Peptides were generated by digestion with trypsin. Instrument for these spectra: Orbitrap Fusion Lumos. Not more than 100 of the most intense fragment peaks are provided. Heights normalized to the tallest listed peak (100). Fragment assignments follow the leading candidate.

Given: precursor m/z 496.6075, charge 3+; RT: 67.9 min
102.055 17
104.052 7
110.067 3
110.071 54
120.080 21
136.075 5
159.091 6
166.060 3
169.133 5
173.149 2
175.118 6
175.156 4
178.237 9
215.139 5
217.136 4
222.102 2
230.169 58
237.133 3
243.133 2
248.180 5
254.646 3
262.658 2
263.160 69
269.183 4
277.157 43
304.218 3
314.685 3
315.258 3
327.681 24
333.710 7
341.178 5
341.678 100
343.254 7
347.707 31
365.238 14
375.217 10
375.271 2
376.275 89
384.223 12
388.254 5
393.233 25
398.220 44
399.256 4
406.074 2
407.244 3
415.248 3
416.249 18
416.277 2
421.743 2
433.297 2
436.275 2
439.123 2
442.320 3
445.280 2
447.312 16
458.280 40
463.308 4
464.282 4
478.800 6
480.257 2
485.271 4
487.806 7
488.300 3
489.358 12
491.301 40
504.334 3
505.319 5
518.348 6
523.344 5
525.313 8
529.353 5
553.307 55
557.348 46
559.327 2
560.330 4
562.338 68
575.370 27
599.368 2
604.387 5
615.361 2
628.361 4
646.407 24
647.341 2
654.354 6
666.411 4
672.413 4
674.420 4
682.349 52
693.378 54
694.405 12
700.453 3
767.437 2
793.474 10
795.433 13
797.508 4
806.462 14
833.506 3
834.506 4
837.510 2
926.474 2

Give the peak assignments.
341.678 b3^2+; 376.275 y1; 562.338 y3; 230.169 tag ion; 553.307 b2; 110.071 imm H; 693.378 y4; 682.349 b3; 398.220 b4^2+; 277.157 b2^2+; 491.301 y2; 416.249 b1; 102.055 imm E; 806.462 y5; 795.433 b4; 525.313 a2; 104.052 imm M; 654.354 a3; 159.091 imm W; 388.254 a1; 215.139 internal-EL-CO; 243.133 internal-EL; 926.474 b5; 767.437 a4

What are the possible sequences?
(tmt)-WHELMADK(tmt)
Assignment confidence: very high

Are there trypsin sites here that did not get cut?
The peptide contains none.

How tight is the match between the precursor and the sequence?
Against the calculated m/z of 496.6075, the error is -0.1 ppm.

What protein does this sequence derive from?
Acid ceramidase (ASAH1, A0ABI7WUS1), residues 96 to 103.

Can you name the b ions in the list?
b1, b2, b3, b4 and b5.